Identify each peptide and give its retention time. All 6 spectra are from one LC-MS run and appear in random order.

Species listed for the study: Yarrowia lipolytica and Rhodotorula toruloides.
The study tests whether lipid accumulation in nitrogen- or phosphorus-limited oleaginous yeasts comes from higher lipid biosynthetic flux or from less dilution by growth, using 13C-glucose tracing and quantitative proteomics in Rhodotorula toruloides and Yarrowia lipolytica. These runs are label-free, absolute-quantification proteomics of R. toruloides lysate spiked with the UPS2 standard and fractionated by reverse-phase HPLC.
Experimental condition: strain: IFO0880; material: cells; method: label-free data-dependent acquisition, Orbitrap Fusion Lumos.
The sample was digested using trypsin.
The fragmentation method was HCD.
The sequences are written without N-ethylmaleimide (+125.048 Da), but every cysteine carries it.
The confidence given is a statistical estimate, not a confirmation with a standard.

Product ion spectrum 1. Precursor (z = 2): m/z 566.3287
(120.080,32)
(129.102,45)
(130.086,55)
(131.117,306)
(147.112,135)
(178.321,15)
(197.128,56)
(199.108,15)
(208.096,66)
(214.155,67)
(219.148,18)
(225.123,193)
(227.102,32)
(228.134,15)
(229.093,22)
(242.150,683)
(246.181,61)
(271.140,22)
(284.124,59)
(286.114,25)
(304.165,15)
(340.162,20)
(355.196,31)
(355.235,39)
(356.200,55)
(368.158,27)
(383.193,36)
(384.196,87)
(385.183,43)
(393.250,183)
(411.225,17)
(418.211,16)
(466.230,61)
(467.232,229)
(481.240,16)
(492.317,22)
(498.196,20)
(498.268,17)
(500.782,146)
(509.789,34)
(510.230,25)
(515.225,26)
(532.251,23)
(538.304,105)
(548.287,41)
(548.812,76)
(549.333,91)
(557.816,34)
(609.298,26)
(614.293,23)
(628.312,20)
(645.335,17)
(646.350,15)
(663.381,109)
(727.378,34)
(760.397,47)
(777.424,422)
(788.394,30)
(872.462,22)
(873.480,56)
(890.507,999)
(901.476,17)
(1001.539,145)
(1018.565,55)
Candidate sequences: {"LQINNGVFVK": "99%"}
Peak identities: 120.080 -> Imm-F, 129.102 -> y1-H2O, 130.086 -> y1-NH3, 147.112 -> y1, 214.155 -> a2, 225.123 -> b2-NH3, 228.134 -> internal IN, 229.093 -> internal NN, 242.150 -> b2, 246.181 -> y2, 271.140 -> internal NGV, 286.114 -> internal NNG, 304.165 -> internal GVF, 355.235 -> b3, 385.183 -> internal NNGV, 393.250 -> y3, 418.211 -> internal NGVF, 492.317 -> y4, 509.789 -> y9++, 549.333 -> y5, 557.816 -> precursor-NH3++, 646.350 -> y6-NH3, 663.381 -> y6, 760.397 -> y7-NH3, 777.424 -> y7, 873.480 -> y8-NH3, 890.507 -> y8, 1001.539 -> y9-NH3, 1018.565 -> y9
Elution time: 64.0 minutes

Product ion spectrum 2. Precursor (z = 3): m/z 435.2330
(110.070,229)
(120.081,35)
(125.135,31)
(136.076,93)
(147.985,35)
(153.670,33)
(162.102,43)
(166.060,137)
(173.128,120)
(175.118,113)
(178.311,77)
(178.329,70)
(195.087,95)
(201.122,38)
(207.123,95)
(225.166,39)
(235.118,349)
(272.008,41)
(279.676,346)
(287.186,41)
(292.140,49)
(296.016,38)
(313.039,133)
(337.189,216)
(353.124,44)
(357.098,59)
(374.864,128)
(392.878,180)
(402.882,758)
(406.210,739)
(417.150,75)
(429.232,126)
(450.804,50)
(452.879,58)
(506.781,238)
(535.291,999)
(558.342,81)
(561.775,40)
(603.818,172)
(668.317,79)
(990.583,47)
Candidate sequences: {"PHGPLEDNLRR": "99%"}
Peak identities: 110.070 -> Imm-H, 175.118 -> y1, 195.087 -> internal HG, 207.123 -> a2, 235.118 -> b2, 279.676 -> y4++, 292.140 -> b3, 337.189 -> y5++, 402.882 -> y10+++, 429.232 -> precursor-H2O+++, 506.781 -> y8++, 535.291 -> y9++, 558.342 -> y4, 603.818 -> y10++
Elution time: 23.1 minutes

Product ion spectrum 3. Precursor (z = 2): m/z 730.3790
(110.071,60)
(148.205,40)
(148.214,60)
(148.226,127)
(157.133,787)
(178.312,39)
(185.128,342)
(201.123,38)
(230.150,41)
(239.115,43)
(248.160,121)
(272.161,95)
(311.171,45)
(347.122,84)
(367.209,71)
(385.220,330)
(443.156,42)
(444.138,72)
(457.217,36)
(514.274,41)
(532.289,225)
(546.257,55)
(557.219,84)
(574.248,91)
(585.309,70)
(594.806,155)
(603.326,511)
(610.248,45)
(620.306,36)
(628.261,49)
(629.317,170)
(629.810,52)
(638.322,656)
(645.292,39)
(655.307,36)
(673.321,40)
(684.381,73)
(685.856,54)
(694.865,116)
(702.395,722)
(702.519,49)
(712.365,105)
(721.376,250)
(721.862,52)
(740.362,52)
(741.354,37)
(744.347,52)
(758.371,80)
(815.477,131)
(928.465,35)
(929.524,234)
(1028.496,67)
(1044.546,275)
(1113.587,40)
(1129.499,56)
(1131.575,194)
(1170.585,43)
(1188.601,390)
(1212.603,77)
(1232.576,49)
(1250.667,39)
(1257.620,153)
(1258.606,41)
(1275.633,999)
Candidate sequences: {"ALSGSDNIVAFHTK": "99%"}
Peak identities: 110.071 -> Imm-H, 157.133 -> a2, 185.128 -> b2, 201.123 -> internal LS, 230.150 -> y2-H2O, 239.115 -> internal HT, 248.160 -> y2, 272.161 -> b3, 311.171 -> b4-H2O, 347.122 -> internal SGSD, 367.209 -> y3-H2O, 385.220 -> y3, 457.217 -> internal AFHT, 514.274 -> y4-H2O, 532.289 -> y4, 585.309 -> y5-H2O, 594.806 -> y11++, 603.326 -> y5, 628.261 -> b7-NH3, 629.317 -> y12-H2O++, 629.810 -> y12-NH3++, 638.322 -> y12++, 645.292 -> b7, 684.381 -> y6-H2O, 685.856 -> y13-H2O++, 694.865 -> y13++, 702.395 -> y6, 721.376 -> precursor-H2O++, 721.862 -> precursor-NH3++, 740.362 -> b8-H2O, 758.371 -> b8, 815.477 -> y7, 928.465 -> b10, 929.524 -> y8, 1044.546 -> y9, 1131.575 -> y10, 1170.585 -> y11-H2O, 1188.601 -> y11, 1212.603 -> b12, 1257.620 -> y12-H2O, 1258.606 -> y12-NH3, 1275.633 -> y12
Elution time: 44.8 minutes

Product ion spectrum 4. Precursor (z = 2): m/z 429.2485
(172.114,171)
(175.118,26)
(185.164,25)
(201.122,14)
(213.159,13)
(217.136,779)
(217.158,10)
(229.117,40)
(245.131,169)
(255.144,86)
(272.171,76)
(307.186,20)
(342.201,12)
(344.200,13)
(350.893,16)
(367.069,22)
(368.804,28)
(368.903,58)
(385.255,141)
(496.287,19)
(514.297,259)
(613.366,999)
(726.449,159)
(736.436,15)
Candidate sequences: {"MIVEIPR": "99%"}
Peak identities: 175.118 -> y1, 185.164 -> internal IV-CO, 201.122 -> internal VE-CO, 213.159 -> internal IV, 217.136 -> a2, 229.117 -> internal VE, 245.131 -> b2, 255.144 -> y2-NH3, 272.171 -> y2, 307.186 -> y5++, 342.201 -> internal IVE, 344.200 -> b3, 385.255 -> y3, 496.287 -> y4-H2O, 514.297 -> y4, 613.366 -> y5, 726.449 -> y6
Elution time: 53.8 minutes

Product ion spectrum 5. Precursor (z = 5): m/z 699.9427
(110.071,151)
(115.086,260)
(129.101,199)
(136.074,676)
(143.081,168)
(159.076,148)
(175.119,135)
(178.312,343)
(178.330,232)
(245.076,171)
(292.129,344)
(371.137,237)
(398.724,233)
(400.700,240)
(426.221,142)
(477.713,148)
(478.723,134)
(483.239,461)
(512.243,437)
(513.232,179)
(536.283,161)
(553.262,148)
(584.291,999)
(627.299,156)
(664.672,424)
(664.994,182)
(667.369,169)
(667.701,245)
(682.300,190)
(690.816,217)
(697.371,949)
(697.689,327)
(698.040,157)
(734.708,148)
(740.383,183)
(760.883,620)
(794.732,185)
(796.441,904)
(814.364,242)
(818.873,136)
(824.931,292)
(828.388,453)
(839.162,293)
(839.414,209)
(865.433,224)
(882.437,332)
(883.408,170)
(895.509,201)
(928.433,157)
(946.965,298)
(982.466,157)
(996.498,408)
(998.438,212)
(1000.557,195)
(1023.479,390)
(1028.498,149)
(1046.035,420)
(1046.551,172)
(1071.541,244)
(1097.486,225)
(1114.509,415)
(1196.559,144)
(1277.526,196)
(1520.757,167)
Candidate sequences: {"AAN[+0.9840]DREGLQSAYQVVEDKPTGACAVVITGHNR": "90%"}
Peak identities: 110.071 -> Imm-H, 115.086 -> a2, 136.074 -> Imm-Y, 143.081 -> b2, 159.076 -> internal SA, 175.119 -> y1, 245.076 -> internal ED, 292.129 -> internal YQ, 371.137 -> internal ACA, 398.724 -> y7++, 426.221 -> y3, 478.723 -> b9++, 483.239 -> y4, 513.232 -> b10-H2O++, 584.291 -> y5, 664.672 -> y18+++, 697.371 -> y6, 697.689 -> y19+++, 740.383 -> y20+++, 760.883 -> y14++, 794.732 -> y21+++, 796.441 -> y7, 824.931 -> y15++, 828.388 -> b8, 882.437 -> y16++, 895.509 -> y8, 946.965 -> y17++, 996.498 -> y18++, 1046.035 -> y19++, 1097.486 -> b11-NH3, 1114.509 -> b11, 1520.757 -> y14
Elution time: 63.6 minutes

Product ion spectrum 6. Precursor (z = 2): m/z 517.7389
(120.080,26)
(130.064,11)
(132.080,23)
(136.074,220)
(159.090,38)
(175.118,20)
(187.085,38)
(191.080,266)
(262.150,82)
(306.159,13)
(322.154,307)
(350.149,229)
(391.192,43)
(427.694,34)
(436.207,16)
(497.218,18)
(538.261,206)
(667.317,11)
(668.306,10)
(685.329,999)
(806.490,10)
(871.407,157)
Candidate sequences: {"YWFFESR": "99%"}
Peak identities: 120.080 -> Imm-F, 136.074 -> Imm-Y, 159.090 -> Imm-W, 175.118 -> y1, 262.150 -> y2, 322.154 -> a2, 350.149 -> b2, 391.192 -> y3, 427.694 -> y6-NH3++, 436.207 -> y6++, 497.218 -> b3, 538.261 -> y4, 667.317 -> y5-H2O, 668.306 -> y5-NH3, 685.329 -> y5, 871.407 -> y6
Elution time: 71.3 minutes